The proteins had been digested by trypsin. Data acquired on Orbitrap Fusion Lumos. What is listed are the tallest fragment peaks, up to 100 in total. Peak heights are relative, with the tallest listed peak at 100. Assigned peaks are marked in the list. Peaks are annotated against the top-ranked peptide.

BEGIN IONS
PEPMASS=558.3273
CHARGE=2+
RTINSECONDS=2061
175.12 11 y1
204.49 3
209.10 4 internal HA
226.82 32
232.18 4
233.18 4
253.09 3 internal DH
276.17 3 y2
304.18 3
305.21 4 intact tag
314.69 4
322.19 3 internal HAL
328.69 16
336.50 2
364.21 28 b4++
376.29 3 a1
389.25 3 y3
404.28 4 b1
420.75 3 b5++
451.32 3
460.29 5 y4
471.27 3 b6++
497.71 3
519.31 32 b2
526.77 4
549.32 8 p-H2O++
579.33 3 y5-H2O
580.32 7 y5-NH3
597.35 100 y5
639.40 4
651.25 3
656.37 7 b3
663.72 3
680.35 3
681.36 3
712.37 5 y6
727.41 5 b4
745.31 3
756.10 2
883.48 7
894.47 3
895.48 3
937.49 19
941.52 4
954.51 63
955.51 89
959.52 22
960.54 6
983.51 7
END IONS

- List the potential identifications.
  (+304.21)-VDHALTR (0.99)

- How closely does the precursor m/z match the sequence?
  m/z (calc) = 558.3282; error = -1.7 ppm.

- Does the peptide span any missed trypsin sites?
  Zero missed sites.

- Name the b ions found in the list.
  b1, b2, b3, b4, b5 and b6.